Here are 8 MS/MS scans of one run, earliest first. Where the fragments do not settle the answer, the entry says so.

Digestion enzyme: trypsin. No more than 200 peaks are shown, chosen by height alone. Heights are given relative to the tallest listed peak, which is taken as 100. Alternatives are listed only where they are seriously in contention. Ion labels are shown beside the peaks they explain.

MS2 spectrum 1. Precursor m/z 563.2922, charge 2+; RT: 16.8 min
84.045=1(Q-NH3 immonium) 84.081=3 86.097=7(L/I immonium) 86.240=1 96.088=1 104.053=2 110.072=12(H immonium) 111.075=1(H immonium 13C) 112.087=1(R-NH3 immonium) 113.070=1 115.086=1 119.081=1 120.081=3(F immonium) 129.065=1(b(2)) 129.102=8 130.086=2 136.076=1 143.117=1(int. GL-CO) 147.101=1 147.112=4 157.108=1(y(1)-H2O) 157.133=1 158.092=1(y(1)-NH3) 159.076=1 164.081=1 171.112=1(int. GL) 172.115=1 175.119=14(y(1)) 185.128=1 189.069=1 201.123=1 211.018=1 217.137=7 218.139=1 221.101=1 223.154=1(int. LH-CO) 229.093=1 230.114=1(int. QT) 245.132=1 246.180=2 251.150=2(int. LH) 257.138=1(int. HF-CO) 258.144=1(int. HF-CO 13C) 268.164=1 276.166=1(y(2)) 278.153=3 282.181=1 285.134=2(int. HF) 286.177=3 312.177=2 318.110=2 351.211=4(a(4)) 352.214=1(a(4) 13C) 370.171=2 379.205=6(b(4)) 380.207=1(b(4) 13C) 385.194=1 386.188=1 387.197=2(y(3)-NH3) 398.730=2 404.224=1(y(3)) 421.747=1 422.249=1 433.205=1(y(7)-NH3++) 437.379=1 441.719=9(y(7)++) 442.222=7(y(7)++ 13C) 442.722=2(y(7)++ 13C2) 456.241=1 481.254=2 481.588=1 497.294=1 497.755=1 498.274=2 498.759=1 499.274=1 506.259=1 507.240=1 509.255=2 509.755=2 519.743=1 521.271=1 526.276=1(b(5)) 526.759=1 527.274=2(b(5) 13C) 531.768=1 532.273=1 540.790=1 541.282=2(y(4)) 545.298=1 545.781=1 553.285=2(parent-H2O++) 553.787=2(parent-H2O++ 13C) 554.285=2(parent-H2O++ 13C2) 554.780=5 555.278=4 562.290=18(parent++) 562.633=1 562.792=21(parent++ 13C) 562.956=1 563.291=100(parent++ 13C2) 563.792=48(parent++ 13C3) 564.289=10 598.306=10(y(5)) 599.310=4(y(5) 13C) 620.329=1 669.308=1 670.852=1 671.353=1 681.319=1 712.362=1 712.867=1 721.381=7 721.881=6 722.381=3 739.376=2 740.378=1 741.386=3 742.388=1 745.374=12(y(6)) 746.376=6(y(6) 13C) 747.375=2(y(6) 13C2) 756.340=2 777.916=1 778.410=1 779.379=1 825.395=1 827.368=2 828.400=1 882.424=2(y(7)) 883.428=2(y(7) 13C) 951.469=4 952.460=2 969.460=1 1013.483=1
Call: AGLHFGHQTR at M+2
Reliability: 99%

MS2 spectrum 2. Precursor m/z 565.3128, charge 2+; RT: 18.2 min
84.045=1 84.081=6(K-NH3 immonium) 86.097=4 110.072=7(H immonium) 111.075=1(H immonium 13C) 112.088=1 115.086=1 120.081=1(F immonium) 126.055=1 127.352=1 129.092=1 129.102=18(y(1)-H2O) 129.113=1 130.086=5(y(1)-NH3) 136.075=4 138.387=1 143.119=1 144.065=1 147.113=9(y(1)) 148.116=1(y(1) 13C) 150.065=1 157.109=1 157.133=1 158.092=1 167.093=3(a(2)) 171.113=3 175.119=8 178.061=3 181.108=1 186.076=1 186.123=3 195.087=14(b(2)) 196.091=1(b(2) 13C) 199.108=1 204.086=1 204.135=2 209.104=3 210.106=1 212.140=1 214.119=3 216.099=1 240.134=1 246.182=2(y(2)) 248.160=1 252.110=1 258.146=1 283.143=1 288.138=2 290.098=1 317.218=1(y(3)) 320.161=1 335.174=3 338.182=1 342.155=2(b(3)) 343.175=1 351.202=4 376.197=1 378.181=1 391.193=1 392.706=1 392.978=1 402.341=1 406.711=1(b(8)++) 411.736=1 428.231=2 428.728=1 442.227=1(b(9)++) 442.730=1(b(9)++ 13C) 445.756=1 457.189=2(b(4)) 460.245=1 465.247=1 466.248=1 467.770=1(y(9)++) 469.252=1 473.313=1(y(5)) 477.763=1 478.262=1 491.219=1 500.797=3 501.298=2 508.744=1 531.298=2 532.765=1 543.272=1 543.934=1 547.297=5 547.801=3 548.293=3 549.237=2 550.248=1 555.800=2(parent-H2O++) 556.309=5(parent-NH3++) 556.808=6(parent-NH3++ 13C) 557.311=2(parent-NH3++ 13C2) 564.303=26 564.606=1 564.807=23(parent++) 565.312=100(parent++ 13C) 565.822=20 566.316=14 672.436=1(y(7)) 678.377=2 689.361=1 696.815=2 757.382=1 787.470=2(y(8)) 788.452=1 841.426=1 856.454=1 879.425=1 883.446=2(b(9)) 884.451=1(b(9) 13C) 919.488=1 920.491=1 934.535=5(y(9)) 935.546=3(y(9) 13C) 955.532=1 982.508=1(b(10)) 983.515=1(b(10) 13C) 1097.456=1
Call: GHFDKAGVAVK at M+1
Reliability: 99%

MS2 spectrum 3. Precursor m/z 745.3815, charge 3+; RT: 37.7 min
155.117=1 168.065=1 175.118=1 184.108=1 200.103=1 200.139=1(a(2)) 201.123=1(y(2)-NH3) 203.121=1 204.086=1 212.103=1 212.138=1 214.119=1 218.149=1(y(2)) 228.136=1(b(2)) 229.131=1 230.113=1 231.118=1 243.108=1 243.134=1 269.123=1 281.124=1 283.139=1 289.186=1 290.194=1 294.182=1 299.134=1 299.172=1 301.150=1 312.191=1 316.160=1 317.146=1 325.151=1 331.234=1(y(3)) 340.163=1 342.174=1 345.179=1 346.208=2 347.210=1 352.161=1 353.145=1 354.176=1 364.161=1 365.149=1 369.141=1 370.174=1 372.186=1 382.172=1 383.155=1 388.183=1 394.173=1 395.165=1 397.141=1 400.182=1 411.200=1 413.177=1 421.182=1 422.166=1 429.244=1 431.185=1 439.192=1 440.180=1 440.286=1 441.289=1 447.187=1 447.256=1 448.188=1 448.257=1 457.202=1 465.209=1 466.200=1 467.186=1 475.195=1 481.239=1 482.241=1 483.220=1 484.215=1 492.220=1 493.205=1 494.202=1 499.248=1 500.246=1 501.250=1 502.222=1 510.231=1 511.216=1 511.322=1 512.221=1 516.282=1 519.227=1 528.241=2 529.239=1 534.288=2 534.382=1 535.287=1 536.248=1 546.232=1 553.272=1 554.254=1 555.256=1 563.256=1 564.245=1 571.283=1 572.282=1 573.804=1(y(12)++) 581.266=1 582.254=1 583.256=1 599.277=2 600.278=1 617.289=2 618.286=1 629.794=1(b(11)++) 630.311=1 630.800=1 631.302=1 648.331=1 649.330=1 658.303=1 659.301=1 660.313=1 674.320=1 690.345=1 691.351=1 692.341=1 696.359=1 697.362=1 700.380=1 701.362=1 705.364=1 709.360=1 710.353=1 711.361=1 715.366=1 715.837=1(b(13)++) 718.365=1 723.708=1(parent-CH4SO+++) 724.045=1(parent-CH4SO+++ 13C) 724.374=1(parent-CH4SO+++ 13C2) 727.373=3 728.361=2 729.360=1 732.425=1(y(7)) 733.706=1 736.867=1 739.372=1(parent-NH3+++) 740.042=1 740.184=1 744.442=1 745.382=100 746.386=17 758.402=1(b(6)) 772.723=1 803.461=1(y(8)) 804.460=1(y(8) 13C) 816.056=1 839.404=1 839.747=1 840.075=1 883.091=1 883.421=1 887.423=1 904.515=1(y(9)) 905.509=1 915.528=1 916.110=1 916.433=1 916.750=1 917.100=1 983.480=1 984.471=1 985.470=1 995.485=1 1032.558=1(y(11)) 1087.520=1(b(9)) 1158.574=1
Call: NLQM(+15.99)RVEAENGATAGKTDLAK at M+1
Reliability: 65%

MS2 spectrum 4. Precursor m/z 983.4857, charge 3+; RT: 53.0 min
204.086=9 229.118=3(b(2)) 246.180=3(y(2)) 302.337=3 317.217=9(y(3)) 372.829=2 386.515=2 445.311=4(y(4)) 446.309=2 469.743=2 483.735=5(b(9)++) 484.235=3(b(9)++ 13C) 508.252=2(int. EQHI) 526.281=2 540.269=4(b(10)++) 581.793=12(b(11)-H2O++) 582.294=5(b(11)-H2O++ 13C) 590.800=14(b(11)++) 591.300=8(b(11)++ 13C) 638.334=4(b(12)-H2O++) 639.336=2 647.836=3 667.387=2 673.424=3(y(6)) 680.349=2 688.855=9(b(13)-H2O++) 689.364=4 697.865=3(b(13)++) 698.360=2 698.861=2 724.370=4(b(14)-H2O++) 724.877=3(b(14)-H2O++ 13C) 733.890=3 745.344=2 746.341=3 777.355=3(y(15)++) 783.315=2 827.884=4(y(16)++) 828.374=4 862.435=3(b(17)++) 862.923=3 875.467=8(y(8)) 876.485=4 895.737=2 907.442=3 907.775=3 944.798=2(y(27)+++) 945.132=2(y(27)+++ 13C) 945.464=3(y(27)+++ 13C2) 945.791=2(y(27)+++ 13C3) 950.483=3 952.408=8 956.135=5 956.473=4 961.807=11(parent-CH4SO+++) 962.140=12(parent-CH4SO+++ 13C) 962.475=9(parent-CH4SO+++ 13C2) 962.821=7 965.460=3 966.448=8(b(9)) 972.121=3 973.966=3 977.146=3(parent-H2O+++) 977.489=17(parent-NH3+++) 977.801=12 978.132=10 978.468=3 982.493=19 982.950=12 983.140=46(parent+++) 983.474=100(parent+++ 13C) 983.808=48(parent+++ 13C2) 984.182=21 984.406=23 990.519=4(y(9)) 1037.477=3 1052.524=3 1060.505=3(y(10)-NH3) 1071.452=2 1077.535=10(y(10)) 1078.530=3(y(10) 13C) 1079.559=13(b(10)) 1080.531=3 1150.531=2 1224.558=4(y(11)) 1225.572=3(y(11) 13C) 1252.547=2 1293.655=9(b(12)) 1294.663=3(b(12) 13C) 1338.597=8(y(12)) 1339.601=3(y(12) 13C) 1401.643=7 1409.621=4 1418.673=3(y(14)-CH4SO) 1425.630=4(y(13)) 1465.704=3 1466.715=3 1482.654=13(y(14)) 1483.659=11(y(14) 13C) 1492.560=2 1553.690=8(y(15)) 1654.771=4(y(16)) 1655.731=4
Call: DLGTGKEQHITITAGSNM(+15.99)SDSDIDKAVK at M+1
Reliability: 98%

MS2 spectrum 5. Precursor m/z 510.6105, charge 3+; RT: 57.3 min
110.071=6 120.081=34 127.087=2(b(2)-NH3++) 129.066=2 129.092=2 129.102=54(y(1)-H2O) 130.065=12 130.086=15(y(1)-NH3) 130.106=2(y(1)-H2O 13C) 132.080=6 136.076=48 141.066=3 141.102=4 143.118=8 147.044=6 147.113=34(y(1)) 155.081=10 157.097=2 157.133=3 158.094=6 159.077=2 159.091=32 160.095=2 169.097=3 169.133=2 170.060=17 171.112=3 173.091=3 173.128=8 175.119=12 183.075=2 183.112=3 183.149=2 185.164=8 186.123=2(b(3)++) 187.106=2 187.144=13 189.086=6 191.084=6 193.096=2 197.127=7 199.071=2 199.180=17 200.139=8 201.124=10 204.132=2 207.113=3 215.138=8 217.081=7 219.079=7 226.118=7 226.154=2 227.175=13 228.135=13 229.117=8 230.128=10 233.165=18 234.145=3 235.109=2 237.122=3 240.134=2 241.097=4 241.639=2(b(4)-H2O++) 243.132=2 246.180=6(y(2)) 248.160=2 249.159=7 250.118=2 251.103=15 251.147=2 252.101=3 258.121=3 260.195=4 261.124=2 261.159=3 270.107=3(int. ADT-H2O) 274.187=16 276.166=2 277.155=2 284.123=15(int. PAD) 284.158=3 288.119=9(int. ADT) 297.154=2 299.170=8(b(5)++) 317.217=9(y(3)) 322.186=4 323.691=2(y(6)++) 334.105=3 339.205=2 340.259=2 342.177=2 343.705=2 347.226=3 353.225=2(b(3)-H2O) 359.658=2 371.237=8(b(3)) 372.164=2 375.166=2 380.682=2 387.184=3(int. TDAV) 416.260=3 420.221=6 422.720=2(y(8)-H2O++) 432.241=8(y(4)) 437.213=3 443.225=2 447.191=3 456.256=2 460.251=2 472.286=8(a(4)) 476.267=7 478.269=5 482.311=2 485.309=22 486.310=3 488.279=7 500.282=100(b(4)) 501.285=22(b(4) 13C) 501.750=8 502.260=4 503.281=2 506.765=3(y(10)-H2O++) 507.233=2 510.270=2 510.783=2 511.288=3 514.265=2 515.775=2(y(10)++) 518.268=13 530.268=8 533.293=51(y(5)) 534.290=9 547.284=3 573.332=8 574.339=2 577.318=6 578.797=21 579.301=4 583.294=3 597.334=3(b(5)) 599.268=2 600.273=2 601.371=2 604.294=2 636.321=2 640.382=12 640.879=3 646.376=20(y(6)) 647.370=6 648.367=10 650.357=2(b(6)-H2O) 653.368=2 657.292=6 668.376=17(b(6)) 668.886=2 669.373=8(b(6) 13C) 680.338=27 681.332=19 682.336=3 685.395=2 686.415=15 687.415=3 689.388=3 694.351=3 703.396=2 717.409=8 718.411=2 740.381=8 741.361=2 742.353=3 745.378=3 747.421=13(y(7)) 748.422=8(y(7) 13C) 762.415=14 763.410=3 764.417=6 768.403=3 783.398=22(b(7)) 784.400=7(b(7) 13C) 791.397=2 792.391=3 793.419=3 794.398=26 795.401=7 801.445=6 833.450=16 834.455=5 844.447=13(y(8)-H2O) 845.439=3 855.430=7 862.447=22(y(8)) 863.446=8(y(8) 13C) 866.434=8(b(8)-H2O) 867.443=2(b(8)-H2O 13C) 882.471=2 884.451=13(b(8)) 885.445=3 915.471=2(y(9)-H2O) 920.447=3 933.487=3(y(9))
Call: RLTEPADTITDAVK
Reliability: 99%

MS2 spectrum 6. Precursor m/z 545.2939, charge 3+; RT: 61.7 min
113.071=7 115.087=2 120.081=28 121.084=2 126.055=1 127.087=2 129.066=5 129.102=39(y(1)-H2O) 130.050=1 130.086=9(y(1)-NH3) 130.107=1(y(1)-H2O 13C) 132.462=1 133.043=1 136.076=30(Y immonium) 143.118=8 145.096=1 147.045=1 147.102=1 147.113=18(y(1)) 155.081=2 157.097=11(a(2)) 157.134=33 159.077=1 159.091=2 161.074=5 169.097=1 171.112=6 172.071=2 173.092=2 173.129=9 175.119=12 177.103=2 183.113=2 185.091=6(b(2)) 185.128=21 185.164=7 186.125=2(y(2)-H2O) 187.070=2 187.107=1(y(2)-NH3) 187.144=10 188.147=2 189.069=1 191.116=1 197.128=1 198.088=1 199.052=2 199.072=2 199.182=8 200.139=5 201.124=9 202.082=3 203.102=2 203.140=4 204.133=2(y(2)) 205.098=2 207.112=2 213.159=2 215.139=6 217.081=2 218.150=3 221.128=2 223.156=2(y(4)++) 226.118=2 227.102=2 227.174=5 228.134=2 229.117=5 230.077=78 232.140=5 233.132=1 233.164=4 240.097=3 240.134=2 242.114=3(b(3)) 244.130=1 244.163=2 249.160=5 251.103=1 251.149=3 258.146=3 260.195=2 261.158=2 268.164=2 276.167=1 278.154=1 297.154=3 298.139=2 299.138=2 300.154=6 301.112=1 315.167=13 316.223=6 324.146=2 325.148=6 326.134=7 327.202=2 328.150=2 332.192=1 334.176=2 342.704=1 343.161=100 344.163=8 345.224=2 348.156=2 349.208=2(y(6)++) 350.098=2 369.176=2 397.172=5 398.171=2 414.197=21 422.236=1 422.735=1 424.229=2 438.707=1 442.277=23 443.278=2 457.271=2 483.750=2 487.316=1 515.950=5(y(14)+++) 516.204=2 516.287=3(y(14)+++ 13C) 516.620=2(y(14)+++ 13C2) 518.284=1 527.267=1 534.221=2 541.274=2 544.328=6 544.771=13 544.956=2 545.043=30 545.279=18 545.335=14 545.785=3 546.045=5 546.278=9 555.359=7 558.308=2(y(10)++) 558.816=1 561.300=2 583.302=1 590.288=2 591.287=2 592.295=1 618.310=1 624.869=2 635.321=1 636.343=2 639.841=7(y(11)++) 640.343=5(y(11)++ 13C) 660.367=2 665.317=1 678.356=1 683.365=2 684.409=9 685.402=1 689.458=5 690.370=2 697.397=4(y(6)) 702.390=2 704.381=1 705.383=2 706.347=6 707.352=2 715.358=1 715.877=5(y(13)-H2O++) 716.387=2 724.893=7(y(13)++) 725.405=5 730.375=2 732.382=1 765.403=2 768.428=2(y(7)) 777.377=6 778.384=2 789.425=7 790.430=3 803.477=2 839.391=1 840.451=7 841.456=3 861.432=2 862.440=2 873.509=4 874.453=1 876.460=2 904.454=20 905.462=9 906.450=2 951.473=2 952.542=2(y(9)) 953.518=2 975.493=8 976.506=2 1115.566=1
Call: SPGIYYAIAHDKLGK at M+1
Reliability: 35%
Not ruled out: SPGIYYAIAHDKIGK at M+1 (35%)

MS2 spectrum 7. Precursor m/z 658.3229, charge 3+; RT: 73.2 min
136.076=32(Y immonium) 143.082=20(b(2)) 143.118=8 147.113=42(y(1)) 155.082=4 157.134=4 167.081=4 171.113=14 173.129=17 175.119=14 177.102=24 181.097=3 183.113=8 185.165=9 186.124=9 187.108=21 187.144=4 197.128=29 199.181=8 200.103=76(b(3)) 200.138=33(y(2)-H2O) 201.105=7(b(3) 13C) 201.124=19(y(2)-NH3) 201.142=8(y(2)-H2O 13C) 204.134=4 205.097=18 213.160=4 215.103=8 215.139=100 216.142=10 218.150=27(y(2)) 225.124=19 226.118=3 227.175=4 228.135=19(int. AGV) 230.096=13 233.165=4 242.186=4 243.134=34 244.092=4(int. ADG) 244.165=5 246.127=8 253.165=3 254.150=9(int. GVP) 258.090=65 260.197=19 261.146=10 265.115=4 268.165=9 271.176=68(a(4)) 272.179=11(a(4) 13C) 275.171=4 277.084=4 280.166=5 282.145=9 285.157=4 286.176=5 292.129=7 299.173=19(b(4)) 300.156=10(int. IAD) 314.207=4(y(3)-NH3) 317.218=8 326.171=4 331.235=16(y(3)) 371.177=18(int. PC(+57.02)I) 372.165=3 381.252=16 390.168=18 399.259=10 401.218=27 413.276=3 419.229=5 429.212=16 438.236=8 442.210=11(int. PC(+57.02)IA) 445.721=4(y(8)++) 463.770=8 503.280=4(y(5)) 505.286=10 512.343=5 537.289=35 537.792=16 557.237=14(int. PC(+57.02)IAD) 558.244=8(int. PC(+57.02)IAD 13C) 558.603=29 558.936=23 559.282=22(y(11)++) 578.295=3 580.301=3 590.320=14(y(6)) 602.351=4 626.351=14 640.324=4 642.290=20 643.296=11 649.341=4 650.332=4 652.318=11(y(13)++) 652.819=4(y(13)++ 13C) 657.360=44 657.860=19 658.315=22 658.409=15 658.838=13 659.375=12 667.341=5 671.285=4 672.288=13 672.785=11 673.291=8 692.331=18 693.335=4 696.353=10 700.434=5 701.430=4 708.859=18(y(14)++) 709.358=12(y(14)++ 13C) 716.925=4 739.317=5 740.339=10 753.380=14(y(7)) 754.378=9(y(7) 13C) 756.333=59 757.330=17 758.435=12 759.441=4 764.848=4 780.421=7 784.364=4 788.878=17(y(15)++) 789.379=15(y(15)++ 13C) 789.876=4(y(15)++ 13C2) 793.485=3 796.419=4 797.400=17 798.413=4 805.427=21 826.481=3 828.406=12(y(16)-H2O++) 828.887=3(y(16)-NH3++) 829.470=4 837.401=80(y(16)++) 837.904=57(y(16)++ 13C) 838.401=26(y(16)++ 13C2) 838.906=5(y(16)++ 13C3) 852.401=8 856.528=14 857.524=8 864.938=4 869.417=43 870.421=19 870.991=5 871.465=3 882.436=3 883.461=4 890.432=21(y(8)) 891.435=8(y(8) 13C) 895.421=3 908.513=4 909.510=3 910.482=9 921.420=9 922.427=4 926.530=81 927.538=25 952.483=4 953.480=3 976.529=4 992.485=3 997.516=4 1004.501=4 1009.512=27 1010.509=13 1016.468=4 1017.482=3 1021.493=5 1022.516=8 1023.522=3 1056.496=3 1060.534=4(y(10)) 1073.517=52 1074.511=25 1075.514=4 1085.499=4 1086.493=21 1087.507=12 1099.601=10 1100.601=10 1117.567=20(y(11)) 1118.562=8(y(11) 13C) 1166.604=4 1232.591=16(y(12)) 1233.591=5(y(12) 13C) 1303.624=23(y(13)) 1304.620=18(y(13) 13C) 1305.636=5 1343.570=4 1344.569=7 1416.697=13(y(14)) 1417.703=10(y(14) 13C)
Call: AAGVPC(+57.02)IADGGIHYSGDIAK at M+1
Reliability: 99%

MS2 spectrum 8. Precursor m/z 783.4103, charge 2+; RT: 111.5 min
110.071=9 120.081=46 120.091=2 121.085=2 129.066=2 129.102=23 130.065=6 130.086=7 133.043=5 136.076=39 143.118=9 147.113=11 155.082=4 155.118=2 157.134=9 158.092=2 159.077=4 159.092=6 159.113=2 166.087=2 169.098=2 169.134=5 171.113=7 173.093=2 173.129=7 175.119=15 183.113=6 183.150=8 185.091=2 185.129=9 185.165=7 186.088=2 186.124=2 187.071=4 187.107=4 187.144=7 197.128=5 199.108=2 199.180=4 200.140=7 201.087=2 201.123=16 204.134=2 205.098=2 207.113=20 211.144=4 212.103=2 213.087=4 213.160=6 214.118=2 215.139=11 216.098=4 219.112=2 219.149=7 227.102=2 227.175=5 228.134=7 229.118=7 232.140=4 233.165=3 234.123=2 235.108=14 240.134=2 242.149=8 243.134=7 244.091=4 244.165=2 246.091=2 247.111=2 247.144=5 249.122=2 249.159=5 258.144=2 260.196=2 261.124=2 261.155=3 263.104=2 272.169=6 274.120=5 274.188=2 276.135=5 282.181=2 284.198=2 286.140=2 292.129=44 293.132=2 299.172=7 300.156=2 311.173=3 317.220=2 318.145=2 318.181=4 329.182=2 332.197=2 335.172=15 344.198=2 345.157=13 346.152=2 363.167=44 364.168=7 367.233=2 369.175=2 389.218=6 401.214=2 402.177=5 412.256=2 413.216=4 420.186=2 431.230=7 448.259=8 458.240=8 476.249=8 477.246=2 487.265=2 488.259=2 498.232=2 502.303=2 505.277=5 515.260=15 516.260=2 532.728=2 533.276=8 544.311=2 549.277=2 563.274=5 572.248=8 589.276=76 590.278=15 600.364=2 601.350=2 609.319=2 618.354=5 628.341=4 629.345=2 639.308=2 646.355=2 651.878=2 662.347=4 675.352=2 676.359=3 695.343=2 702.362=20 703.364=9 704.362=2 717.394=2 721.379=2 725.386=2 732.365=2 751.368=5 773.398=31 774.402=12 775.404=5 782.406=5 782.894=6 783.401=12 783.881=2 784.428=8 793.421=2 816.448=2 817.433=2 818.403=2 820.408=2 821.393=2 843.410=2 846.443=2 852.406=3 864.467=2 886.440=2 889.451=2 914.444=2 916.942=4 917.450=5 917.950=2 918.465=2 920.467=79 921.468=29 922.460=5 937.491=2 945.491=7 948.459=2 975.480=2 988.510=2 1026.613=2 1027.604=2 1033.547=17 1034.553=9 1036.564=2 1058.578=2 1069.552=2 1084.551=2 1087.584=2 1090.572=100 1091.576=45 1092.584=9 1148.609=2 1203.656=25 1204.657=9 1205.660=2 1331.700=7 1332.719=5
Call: unassigned